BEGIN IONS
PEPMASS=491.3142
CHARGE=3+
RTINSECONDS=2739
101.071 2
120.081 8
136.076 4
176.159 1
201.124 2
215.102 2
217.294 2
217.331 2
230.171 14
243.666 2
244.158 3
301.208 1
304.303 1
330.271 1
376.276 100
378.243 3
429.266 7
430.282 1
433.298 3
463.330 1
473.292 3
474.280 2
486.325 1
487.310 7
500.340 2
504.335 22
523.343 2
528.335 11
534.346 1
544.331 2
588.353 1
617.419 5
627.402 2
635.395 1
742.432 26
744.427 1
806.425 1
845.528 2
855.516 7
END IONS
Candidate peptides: {"(+229.16)-AQVVDLLQK(+229.16)": "99%"}
Mods: a TMT 6/10/11-plex tag on the N-terminus and a TMT 6/10/11-plex tag on K9 | Formula: C61[13C]8H120N14[15N]2O18 | Calculated monoisotopic mass: 1470.9176 Da | Precursor error: +2.2 ppm | Intensity explained: 83% | Cleavages seen: 8 of 8 | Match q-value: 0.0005 | Species: Rattus norvegicus
Peak annotations:
101.071 → immonium Q
215.102 → VD internal
230.171 → tag ion
244.158 → y2-17(2+)
301.208 → b1
376.276 → y1
429.266 → b2
486.325 → y2-18
487.310 → y2-17
500.340 → a3
504.335 → y2
528.335 → b3
617.419 → y3
627.402 → b4
742.432 → b5
845.528 → y5
855.516 → b6

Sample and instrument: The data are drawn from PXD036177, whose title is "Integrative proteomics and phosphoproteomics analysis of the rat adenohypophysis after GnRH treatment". The sample derives from Rattus norvegicus. Sample details: material: adenohypophysis; multiplexed conditions: negative control and GnRH (gonadorelin) treated. Proteins were subjected to digestion with trypsin. Fragmentation was carried out by HCD, with Q Exactive HF as the instrument.